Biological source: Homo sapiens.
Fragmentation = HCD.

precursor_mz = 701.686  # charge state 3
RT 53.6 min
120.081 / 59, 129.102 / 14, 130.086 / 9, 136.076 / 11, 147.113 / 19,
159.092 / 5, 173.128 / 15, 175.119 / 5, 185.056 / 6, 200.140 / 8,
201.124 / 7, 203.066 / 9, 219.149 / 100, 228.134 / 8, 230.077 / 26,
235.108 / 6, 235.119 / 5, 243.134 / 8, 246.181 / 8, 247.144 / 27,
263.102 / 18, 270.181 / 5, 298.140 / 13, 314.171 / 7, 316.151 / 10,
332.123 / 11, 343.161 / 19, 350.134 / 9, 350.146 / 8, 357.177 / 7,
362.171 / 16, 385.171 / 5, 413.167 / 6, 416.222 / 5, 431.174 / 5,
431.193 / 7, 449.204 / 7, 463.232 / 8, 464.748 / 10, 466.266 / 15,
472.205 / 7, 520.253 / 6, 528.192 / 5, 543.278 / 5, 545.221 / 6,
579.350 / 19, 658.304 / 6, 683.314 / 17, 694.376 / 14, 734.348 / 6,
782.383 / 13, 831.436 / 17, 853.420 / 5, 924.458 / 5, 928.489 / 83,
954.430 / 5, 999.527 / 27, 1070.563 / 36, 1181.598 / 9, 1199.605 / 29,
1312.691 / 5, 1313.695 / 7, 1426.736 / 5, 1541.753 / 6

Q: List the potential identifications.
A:
* VFDSIDNLEAAPHDIGYVK | 99%

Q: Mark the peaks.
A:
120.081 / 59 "imm. F", 129.102 / 14 "y1-H2O", 130.086 / 9 "y1-NH3", 136.076 / 11 "imm. Y", 147.113 / 19 "y1",
159.092 / 5 "?", 173.128 / 15 "int. SI-CO", 175.119 / 5 "?", 185.056 / 6 "int. DS-H2O", 200.140 / 8 "int. NL-CO",
201.124 / 7 "int. SI", 203.066 / 9 "int. DS", 219.149 / 100 "a2", 228.134 / 8 "int. NL", 230.077 / 26 "int. DN",
235.108 / 6 "int. FD-CO", 235.119 / 5 "int. PH", 243.134 / 8 "int. LE", 246.181 / 8 "y2", 247.144 / 27 "b2",
263.102 / 18 "int. FD", 270.181 / 5 "?", 298.140 / 13 "int. DSI-H2O", 314.171 / 7 "int. LEA", 316.151 / 10 "int. DSI",
332.123 / 11 "int. FDS-H2O", 343.161 / 19 "int. IDN", 350.134 / 9 "int. FDS", 350.146 / 8 "int. PHD", 357.177 / 7 "int. NLE",
362.171 / 16 "b3", 385.171 / 5 "?", 413.167 / 6 "?", 416.222 / 5 "y7++", 431.174 / 5 "int. DSID",
431.193 / 7 "b4-H2O", 449.204 / 7 "b4", 463.232 / 8 "int. PHDI", 464.748 / 10 "y8++", 466.266 / 15 "y4",
472.205 / 7 "int. DNLE", 520.253 / 6 "int. PHDIG", 528.192 / 5 "?", 543.278 / 5 "?", 545.221 / 6 "?",
579.350 / 19 "y5", 658.304 / 6 "?", 683.314 / 17 "int. PHDIGY", 694.376 / 14 "y6", 734.348 / 6 "?",
782.383 / 13 "?", 831.436 / 17 "y7", 853.420 / 5 "?", 924.458 / 5 "?", 928.489 / 83 "y8",
954.430 / 5 "?", 999.527 / 27 "y9", 1070.563 / 36 "y10", 1181.598 / 9 "y11-H2O", 1199.605 / 29 "y11",
1312.691 / 5 "y12", 1313.695 / 7 "y12 isotope", 1426.736 / 5 "y13", 1541.753 / 6 "y14"